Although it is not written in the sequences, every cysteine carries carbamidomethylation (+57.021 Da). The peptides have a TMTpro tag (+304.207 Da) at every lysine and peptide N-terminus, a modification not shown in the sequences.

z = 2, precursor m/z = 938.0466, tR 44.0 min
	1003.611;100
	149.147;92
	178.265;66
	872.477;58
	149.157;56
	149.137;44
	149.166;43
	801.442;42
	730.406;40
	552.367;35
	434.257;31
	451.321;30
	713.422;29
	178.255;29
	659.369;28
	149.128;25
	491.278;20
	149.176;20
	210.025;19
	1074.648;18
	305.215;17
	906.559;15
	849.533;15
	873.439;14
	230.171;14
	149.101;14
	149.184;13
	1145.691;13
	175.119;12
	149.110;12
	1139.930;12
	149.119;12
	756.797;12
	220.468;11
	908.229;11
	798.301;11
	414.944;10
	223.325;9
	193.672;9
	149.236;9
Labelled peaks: 451.321: y1 +K, 552.367: y2 +T, 849.533: y5 +PSL, 906.559: y6 +G, 1003.611: y7 +P, 1074.648: y8 +A, 1145.691: y9 +A, 434.257: b1 +E, 491.278: b2 +G, 659.369: b4 +PA, 730.406: b5 +A, 801.442: b6 +A, 872.477: b7 +A, 305.215: whole tag
Matches:
#1 EGPAAAAPGPSLTK (0.99)
Formula: C71[13C]14H141N17[15N]4O25
Share of listed intensity explained: 43%
Bond coverage: 10 of 13
From protein: LIM and calponin homology domains-containing protein 1 (Limch1, Q3UH68)
Organism: Mus musculus

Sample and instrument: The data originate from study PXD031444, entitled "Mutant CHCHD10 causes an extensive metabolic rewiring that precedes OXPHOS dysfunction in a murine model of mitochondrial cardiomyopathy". In terms of species, the sample is from Mus musculus. Sample conditions: material: heart. The digest was prepared with trypsin. Note that the data were acquired on Orbitrap Fusion Lumos with HCD fragmentation.